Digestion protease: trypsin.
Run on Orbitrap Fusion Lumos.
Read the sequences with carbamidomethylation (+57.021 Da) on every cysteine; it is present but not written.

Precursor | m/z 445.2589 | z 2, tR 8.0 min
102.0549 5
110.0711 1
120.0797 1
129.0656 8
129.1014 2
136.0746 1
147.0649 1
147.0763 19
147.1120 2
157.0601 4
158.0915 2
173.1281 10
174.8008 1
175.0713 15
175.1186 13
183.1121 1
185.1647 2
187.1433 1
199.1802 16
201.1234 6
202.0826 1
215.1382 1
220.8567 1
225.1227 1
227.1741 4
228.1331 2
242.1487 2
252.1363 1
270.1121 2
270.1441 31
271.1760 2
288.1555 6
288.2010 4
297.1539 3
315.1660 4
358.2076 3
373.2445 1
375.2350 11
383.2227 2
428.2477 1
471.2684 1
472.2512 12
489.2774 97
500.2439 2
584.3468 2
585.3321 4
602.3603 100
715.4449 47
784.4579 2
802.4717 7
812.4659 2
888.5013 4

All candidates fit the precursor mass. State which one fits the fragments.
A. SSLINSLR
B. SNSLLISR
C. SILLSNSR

Answer: A (SSLINSLR).

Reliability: very high, 99%
Explained peaks: 147.08 = a_2; 157.06 = b_2-H2O; 158.09 = y_1-NH3; 173.13 = internal-SL-CO; 175.07 = b_2; 175.12 = y_1; 183.11 = internal-SL-H2O; 199.18 = internal-LI-CO; 201.12 = internal-SL; 202.08 = internal-NS; 227.17 = internal-LI; 228.13 = internal-IN; 270.14 = b_3-H2O; 271.18 = y_2-NH3; 288.16 = b_3; 288.20 = y_2; 297.15 = internal-INS-H2O; 315.17 = internal-INS; 358.21 = y_3-NH3; 375.24 = y_3; 428.25 = internal-SLIN; 471.27 = y_4-H2O; 472.25 = y_4-NH3; 489.28 = y_4; 584.35 = y_5-H2O; 585.33 = y_5-NH3; 602.36 = y_5; 715.44 = y_6; 784.46 = y_7-H2O; 802.47 = y_7